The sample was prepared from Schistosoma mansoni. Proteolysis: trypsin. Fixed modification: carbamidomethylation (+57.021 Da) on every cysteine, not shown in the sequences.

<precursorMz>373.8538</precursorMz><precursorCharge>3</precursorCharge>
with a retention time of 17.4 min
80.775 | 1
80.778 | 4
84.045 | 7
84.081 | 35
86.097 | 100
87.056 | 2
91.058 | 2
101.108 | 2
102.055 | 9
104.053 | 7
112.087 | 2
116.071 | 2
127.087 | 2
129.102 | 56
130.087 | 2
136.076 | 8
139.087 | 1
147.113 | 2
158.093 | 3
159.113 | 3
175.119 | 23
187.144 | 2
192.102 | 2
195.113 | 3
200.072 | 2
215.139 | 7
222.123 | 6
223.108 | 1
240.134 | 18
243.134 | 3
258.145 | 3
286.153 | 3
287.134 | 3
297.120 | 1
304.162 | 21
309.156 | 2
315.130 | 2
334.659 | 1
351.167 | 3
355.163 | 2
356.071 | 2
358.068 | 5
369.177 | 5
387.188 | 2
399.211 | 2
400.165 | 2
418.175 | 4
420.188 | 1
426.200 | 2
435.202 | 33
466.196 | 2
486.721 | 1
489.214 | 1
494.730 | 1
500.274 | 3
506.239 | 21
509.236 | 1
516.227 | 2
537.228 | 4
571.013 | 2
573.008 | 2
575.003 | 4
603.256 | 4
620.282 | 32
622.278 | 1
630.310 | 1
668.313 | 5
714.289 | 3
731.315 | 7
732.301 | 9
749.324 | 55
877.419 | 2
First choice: LEKENAMER
Confidence in the match: confident, 99%
Precursor mass error: +0.5 ppm | Matched intensity: 74% | Order taken from the database: L1-E2
Identified fragments: 86.097 (imm. L/I); 749.324 (y6); 84.081 (imm. K-17); 435.202 (y3); 620.282 (y5); 175.119 (y1); 304.162 (y2); 506.239 (y4); 240.134 (internal EK-18); 732.301 (y6-17); 102.055 (imm. E); 215.139 (a2); 731.315 (y6-18); 84.045 (imm. E-18); 104.053 (imm. M); 369.177 (internal EKE-18); 603.256 (y5-17); 418.175 (y3-17); 287.134 (y2-17); 258.145 (internal EK); 286.153 (y2-18); 158.093 (y1-17); 500.274 (b4); 243.134 (b2); 112.087 (imm. R-17); 877.419 (y7); 387.188 (internal EKE); 101.108 (imm. K); 315.130 (internal ENA); 87.056 (imm. N); 494.730 (y8-18^2+); 489.214 (y4-17); 297.120 (internal ENA-18)